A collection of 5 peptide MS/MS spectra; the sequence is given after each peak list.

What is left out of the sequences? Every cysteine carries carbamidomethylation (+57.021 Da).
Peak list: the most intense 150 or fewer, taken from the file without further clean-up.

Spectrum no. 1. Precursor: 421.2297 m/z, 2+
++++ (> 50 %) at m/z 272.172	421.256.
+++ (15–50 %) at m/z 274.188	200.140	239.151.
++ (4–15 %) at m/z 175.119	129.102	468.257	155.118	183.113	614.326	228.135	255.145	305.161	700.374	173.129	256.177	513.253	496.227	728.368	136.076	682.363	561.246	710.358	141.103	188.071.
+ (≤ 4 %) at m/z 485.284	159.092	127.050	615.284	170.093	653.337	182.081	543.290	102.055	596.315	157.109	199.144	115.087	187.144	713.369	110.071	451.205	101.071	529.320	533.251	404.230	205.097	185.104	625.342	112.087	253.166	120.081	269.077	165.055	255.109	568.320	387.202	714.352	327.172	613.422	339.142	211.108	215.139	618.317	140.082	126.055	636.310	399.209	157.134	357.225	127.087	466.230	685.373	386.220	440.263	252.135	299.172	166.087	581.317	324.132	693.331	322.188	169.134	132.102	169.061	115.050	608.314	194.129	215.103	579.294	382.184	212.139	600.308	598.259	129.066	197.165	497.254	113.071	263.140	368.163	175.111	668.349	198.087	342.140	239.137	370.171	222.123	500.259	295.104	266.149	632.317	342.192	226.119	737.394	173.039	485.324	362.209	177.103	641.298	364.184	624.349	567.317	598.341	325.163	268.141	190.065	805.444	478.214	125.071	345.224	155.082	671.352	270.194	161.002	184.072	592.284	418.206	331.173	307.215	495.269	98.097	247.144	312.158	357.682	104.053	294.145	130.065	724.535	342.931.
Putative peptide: NIAGVDPR
Est. probability: 95%
Fragment ions: 272.172 [y2] | 200.140 [a2] | 175.119 [y1] | 468.257 [y4-H2O] | 614.326 [y6] | 228.135 [b2] | 255.145 [y2-NH3] | 543.290 [y5] | 596.315 [y6-H2O] | 157.109 [y1-H2O] | 112.087 [imm. R-NH3] | 387.202 [y3] | 211.108 [b2-NH3] | 299.172 [b3] | 263.140 [y5-H2O++] | 370.171 [y3-NH3] | 312.158 [internal-VDP]

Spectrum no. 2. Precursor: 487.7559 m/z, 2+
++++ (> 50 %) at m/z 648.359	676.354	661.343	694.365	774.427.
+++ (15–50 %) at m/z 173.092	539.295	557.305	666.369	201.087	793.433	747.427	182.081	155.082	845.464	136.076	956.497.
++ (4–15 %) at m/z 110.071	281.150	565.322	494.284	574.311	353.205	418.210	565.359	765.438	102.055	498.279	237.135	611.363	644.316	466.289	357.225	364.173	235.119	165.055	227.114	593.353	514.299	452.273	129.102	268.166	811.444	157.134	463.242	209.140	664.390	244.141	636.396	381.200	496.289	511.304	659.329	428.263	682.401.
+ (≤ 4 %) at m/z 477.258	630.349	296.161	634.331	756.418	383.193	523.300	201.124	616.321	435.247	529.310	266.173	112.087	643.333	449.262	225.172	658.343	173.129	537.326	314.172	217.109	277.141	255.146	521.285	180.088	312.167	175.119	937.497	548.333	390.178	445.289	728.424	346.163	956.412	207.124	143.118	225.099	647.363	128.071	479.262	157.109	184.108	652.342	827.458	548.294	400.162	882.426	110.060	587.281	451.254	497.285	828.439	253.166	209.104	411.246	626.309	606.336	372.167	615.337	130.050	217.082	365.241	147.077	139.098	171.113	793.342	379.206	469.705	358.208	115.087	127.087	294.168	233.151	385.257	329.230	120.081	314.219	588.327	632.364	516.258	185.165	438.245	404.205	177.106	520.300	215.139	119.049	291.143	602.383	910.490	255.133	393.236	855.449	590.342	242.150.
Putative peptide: EAISRHVY
Est. probability: 99%
Fragment ions: 676.354 [b6-H2O] | 661.343 [y5] | 694.365 [b6] | 774.427 [y6] | 173.092 [a2] | 539.295 [b5-H2O] | 557.305 [b5] | 666.369 [a6] | 201.087 [b2] | 793.433 [b7] | 182.081 [y1] | 845.464 [y7] | 136.076 [imm. Y] | 110.071 [imm. H] | 281.150 [y2] | 494.284 [internal-ISRH] | 574.311 [y4] | 418.210 [y3] | 765.438 [a7] | 102.055 [a1] | 237.135 [internal-HV] | 644.316 [y5-NH3] | 357.225 [internal-ISR] | 209.140 [internal-HV-CO] | 244.141 [internal-SR] | 381.200 [internal-SRH] | 428.263 [internal-AISR] | 296.161 [b3-H2O] | 756.418 [y6-H2O] | 383.193 [b4-H2O] | 201.124 [internal-IS] | 529.310 [a5] | 266.173 [internal-RH-CO] | 112.087 [imm. R-NH3] | 643.333 [y5-H2O] | 173.129 [internal-IS-CO] | 314.172 [b3] | 827.458 [y7-H2O] | 828.439 [y7-NH3] | 379.206 [y6-NH3++] | 294.168 [internal-RH] | 393.236 [internal-RHV]

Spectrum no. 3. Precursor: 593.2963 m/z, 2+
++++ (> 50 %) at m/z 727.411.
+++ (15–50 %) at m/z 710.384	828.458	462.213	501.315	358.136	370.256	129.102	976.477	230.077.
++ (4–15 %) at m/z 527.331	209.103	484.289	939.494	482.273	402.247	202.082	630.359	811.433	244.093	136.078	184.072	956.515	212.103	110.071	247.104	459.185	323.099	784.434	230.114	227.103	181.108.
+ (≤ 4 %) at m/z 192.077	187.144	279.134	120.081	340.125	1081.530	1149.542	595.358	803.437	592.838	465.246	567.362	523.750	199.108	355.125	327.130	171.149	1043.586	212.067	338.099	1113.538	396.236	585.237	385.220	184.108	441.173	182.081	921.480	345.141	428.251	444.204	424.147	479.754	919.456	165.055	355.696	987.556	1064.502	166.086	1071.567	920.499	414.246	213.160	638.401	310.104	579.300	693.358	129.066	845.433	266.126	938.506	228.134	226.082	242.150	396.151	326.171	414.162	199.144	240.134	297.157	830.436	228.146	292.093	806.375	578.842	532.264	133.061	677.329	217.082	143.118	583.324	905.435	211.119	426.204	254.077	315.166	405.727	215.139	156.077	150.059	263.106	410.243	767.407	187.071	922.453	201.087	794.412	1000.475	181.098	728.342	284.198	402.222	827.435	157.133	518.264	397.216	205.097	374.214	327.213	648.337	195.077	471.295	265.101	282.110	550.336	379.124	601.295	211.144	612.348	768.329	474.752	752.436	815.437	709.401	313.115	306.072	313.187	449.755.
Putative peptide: NDQTPEVRLN
Est. probability: 99%
Fragment ions: 727.411 [y6] | 710.384 [y6-NH3] | 828.458 [y7] | 462.213 [b8-NH3++] | 501.315 [y4] | 358.136 [b3] | 230.077 [b2] | 484.289 [y4-NH3] | 939.494 [y8-NH3] | 482.273 [internal-PEVR] | 402.247 [y3] | 202.082 [a2] | 630.359 [y5] | 811.433 [y7-NH3] | 244.093 [internal-DQ] | 956.515 [y8] | 212.103 [internal-QT-H2O] | 459.185 [b4] | 230.114 [internal-QT] | 227.103 [internal-PE] | 340.125 [b3-H2O] | 595.358 [internal-PEVRL] | 199.108 [internal-TP] | 327.130 [internal-DQT-H2O] | 212.067 [b2-H2O] | 385.220 [y3-NH3] | 441.173 [b4-H2O] | 345.141 [internal-DQT] | 355.696 [y6-NH3++] | 938.506 [y8-H2O] | 228.134 [y2-H2O] | 326.171 [internal-PEV] | 133.061 [y1] | 405.727 [y7-H2O++] | 181.098 [internal-TP-H2O] | 518.264 [b9-H2O++] | 612.348 [y5-H2O] | 709.401 [y6-H2O]

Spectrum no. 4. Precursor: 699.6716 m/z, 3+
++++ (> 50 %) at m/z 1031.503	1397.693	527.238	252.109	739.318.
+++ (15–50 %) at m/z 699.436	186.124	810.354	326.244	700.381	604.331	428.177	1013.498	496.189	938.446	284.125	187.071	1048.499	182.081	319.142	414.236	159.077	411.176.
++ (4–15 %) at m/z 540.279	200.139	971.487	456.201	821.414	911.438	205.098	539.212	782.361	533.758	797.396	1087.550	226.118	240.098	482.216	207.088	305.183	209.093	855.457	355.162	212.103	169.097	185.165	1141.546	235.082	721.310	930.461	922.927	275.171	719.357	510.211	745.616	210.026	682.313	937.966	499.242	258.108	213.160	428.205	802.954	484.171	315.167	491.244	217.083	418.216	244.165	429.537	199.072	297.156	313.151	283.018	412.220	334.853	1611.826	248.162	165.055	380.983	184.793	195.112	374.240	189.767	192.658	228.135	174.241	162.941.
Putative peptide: HNGFAPDAKQPNTDLGEGKT
Est. probability: 99%
Fragment ions: 1031.503 [y10] | 527.238 [b5] | 252.109 [b2] | 739.318 [b7] | 810.354 [b8] | 604.331 [y6] | 428.177 [internal-PNTD] | 1013.498 [y10-H2O] | 938.446 [b9] | 284.125 [internal-APD] | 1048.499 [b10-H2O] | 319.142 [internal-NGF] | 540.279 [internal-PDAKQ] | 456.201 [b4] | 821.414 [y16++] | 782.361 [a8] | 533.758 [b10++] | 305.183 [y3] | 355.162 [internal-APDA] | 1141.546 [y11-H2O] | 235.082 [b2-NH3] | 721.310 [b7-H2O] | 719.357 [y7] | 510.211 [b5-NH3] | 499.242 [a5] | 428.205 [a4] | 315.167 [internal-DAK] | 491.244 [y5] | 313.151 [internal-PNT] | 412.220 [internal-PDAK] | 248.162 [y2]

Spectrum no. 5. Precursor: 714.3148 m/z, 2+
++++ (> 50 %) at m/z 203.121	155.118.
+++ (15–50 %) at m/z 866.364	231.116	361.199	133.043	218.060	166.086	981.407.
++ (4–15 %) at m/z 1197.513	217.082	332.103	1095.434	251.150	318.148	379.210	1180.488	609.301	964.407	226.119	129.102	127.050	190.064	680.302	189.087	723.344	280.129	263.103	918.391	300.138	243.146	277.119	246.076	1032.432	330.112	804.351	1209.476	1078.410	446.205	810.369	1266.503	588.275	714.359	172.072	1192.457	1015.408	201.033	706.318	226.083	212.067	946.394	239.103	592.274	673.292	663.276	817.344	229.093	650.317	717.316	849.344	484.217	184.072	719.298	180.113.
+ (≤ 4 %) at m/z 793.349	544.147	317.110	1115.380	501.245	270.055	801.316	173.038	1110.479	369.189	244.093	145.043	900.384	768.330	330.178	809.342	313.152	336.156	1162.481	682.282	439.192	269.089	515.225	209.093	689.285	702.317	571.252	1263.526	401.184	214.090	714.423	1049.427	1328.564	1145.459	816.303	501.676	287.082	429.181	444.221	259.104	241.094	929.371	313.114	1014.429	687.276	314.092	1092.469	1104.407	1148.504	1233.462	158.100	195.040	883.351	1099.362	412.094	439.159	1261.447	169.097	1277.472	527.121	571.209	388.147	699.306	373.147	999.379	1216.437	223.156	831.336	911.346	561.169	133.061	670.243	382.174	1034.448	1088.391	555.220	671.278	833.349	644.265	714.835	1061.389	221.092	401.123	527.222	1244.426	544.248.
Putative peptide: VMSENGSNKSNNF
Est. probability: 99%
Fragment ions: 203.121 [a2] | 231.116 [b2] | 166.086 [y1] | 1197.513 [y11] | 318.148 [b3] | 1180.488 [y11-NH3] | 609.301 [y5] | 964.407 [y9-NH3] | 723.344 [y6] | 280.129 [y2] | 263.103 [y2-NH3] | 300.138 [b3-H2O] | 810.369 [y7] | 706.318 [y6-NH3] | 592.274 [y5-NH3] | 793.349 [y7-NH3] | 801.316 [b8-H2O] | 1110.479 [y10] | 330.178 [internal-SNK] | 1328.564 [y12] | 429.181 [b4-H2O] | 444.221 [internal-NKSN] | 259.104 [internal-NGS] | 241.094 [internal-NGS-H2O] | 687.276 [b7-H2O] | 1092.469 [y10-H2O] | 1148.504 [b11] | 388.147 [internal-SENG] | 373.147 [internal-NGSN] | 1034.448 [b10]

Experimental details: The sample material stems from Caenorhabditis elegans. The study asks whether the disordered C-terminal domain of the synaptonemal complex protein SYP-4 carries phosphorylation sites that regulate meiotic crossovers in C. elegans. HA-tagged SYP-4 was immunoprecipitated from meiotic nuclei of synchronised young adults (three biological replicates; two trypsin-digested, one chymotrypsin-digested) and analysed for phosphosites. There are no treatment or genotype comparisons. Digested with chymotrypsin.